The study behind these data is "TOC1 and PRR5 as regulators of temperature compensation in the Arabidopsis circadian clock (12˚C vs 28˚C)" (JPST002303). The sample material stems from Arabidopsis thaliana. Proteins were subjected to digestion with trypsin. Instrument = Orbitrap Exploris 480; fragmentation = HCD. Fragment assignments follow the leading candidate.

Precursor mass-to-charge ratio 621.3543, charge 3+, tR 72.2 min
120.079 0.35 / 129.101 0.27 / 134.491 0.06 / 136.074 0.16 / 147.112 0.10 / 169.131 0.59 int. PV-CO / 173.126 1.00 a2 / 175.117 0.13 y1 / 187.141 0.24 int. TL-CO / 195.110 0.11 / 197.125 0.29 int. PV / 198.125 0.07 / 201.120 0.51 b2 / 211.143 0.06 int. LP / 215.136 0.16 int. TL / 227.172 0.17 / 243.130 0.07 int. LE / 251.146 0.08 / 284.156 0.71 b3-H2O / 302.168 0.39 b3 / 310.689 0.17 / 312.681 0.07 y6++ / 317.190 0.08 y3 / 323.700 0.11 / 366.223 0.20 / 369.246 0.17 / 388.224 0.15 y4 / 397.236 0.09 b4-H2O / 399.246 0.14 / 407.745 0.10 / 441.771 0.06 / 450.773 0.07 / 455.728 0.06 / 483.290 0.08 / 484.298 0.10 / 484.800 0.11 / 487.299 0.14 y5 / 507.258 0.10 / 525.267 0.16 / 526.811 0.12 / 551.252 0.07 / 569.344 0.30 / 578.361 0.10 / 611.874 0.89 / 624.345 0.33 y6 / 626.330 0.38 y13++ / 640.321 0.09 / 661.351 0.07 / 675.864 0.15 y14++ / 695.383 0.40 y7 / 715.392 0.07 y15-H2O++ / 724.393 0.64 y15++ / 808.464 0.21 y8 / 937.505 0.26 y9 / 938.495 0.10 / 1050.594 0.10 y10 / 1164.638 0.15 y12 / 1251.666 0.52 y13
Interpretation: TVTLPVSGGLEIAHVAAAR - almost certain
Modified residues: none
Theoretical neutral mass: 1861.0421 Da
Mass error: -0.6 ppm
Explained intensity: 63%
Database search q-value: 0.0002